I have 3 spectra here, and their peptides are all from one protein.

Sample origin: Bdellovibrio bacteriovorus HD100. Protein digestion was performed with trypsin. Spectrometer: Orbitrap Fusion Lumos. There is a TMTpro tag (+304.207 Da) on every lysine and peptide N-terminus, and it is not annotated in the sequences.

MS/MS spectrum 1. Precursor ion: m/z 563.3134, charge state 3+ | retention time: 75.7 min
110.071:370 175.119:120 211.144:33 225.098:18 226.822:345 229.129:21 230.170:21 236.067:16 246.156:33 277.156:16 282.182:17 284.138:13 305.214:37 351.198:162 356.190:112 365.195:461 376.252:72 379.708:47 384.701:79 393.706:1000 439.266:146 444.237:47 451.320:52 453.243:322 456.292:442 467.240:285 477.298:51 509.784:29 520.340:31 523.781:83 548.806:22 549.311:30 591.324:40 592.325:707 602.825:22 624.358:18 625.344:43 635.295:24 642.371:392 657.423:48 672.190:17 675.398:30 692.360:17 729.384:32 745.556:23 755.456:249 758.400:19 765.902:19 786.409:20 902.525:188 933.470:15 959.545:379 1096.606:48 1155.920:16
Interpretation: ATDHGFLWPIAR
Confidence in the match: very high
Assignments: {"110.07": "Imm-H", "175.12": "y1", "211.14": "int. PI", "229.13": "y2-NH3", "246.16": "y2", "282.18": "int. PIA", "284.14": "int. WP", "305.21": "cleaved tag", "356.19": "b4-H2O++", "365.20": "b4++", "376.25": "b1", "384.70": "b5-H2O++", "393.71": "b5++", "439.27": "y4-NH3", "456.29": "y4", "467.24": "b6++", "477.30": "b2", "523.78": "b7++", "548.81": "y9++", "549.31": "y9++ isotope", "592.33": "b3", "625.34": "y5-NH3", "642.37": "y5", "729.38": "b4", "755.46": "y6", "786.41": "b5", "902.53": "y7", "933.47": "b6", "959.55": "y8", "1096.61": "y9"}

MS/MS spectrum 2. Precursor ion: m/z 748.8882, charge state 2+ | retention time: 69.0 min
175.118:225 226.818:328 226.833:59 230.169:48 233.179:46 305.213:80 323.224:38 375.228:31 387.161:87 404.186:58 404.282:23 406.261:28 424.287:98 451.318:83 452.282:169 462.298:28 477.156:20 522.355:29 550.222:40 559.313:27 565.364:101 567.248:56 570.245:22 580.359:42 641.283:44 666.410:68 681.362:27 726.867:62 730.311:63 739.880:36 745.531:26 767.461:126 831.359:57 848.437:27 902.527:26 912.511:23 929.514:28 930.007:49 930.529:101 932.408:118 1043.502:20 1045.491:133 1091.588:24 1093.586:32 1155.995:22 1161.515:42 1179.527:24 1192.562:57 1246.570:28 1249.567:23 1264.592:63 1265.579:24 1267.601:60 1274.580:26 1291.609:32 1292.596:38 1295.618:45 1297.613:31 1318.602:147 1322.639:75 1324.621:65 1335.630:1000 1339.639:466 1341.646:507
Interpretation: FLTTYYGGDR
Confidence in the match: very high
Assignments: {"175.12": "y1", "305.21": "cleaved tag", "387.16": "y4-NH3", "404.19": "y4", "424.29": "a1", "452.28": "b1", "550.22": "y5-NH3", "565.36": "b2", "567.25": "y5", "666.41": "b3", "730.31": "y6", "739.88": "prec-H2O++", "767.46": "b4", "831.36": "y7", "902.53": "a5", "912.51": "b5-H2O", "930.53": "b5", "932.41": "y8", "1045.49": "y9", "1093.59": "b6", "1322.64": "b9"}

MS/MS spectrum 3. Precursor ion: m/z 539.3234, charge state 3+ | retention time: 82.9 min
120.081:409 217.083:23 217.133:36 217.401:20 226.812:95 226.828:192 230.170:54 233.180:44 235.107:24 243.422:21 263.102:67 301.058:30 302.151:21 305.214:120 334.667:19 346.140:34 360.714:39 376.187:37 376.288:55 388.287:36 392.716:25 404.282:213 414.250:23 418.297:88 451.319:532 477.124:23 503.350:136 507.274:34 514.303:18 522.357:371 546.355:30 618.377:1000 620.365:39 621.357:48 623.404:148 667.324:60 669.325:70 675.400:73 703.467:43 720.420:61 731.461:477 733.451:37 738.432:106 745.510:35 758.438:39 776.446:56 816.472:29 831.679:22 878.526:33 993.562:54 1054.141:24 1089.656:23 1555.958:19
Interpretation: VVDLFDTAK
Confidence in the match: very high
Assignments: {"120.08": "Imm-F", "217.08": "int. DT", "235.11": "int. FD-CO", "263.10": "int. FD", "305.21": "cleaved tag", "360.71": "y4-H2O++", "376.19": "int. DLF", "376.29": "a1", "404.28": "b1", "451.32": "y1", "503.35": "b2", "522.36": "y2", "618.38": "b3", "623.40": "y3", "703.47": "a4", "720.42": "y4-H2O", "731.46": "b4", "738.43": "y4", "878.53": "b5", "993.56": "b6"}

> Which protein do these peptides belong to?
Putative glycosyltransferase (capM1, Q6MPX6).

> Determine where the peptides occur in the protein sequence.
ATDHGFLWPIAR (26-37), FLTTYYGGDR (160-169), VVDLFDTAK (389-397).

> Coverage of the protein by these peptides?
7% coverage, from 31 of 419 residues.